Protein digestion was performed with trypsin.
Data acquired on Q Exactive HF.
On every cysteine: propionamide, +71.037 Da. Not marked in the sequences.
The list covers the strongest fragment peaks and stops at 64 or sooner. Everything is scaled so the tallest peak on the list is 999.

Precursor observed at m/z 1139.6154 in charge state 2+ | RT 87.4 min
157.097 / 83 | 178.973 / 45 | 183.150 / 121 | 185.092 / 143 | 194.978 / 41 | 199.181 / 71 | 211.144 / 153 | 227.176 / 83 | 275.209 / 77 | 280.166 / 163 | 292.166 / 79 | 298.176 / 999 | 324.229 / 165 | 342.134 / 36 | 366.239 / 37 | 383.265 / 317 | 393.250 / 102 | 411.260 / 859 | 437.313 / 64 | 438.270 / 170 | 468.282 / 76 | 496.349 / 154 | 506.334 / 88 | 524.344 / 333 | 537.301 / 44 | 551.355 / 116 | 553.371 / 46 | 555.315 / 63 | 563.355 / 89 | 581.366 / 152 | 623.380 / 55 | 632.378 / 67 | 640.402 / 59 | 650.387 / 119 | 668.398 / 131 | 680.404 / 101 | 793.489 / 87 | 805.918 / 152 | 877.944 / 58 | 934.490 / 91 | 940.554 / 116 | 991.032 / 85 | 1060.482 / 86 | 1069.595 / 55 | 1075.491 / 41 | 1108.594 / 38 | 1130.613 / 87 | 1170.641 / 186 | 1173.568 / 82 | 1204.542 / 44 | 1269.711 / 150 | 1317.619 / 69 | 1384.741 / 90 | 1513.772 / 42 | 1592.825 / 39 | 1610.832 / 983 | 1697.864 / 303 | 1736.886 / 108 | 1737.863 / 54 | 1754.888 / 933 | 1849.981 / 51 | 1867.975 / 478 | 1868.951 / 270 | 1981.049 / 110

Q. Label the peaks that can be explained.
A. 275.209 y2, 438.270 y3, 551.355 y4, 680.404 y5, 793.489 y6, 940.554 y7, 1069.595 y8, 1170.641 y9, 1269.711 y10, 1384.741 y11, 1513.772 y12, 1610.832 y13, 805.918 y13²⁺, 1697.864 y14, 1754.888 y15, 877.944 y15²⁺, 1867.975 y16, 934.490 y16²⁺, 1981.049 y17, 991.032 y17²⁺, 185.092 b2, 298.176 b3, 411.260 b4, 524.344 b5, 581.366 b6, 668.398 b7, 1108.594 b11, 1592.825 y13-H2O, 1736.886 y15-H2O, 1737.863 y15-NH3, 280.166 b3-H2O, 393.250 b4-H2O, 506.334 b5-H2O, 563.355 b6-H2O, 650.387 b7-H2O, 157.097 a2, 383.265 a4, 496.349 a5, 553.371 a6, 640.402 a7, 1130.613 precursor-H2O²⁺, 183.150 internal PI-CO, 199.181 internal II-CO, 211.144 internal PI, 227.176 internal II, 292.166 internal YK, 324.229 internal PII, 437.313 internal PIIL

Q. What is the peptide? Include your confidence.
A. SPIILGSPEDVTEFLEIYKK
Conf.: firm, 99%

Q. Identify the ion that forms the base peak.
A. The signal at m/z 298.176 is annotated b3: the first 3 residues (SPI), charge 1+.

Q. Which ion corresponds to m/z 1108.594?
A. m/z 1108.594 = b11; the first 11 residues (SPIILGSPEDV), charge 1+.

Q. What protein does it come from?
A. Fructose-1,6-bisphosphatase 1 (FBP1, Q3SZB7), residues 315 to 334 (not unique: other genes encoding it, 1).